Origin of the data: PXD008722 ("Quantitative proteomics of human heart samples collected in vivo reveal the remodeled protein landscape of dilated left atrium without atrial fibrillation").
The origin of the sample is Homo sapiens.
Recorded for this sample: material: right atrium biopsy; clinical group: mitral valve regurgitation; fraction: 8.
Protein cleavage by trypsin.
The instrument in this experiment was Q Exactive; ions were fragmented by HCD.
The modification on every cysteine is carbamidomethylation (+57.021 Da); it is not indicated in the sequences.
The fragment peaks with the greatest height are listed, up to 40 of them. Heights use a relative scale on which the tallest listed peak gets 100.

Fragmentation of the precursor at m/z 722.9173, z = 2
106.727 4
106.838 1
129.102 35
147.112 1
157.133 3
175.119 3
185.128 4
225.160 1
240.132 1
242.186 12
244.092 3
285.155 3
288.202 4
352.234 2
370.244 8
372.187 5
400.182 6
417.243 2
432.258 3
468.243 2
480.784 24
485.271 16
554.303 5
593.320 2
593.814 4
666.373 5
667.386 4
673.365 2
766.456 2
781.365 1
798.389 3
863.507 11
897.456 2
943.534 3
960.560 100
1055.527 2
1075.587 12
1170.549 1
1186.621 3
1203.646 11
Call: LKQDPPVIHELR
ID confidence: firm, 99%
Not ruled out: -
Modifications: none | Formula: C65H109N19O18 | Theoretical neutral mass: 1443.8198 Da | Matched intensity: 78% | Cleavages seen: 11 of 11 | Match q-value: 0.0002 | Protein: DnaJ homolog subfamily B member 4 (DNAJB4, Q9UDY4) | Protein positions: 154-165 | Organism: Homo sapiens | Neutral mass: 1443.820 Da
Peak labels:
- 175.119: y1
- 225.160: b2-NH3
- 242.186: b2
- 244.092: int(QD)
- 288.202: y2
- 352.234: b3-H2O
- 370.244: b3
- 372.187: int(KQD)
- 417.243: y3
- 432.258: y7(2+)
- 468.243: b4-NH3
- 480.784: y8(2+)
- 485.271: b4
- 554.303: y4
- 593.320: y10-H2O(2+)
- 593.814: y10-NH3(2+)
- 666.373: y11(2+)
- 667.386: y5
- 673.365: int(PPVIHE)
- 766.456: y6
- 863.507: y7
- 943.534: y8-NH3
- 960.560: y8
- 1075.587: y9
- 1186.621: y10-NH3
- 1203.646: y10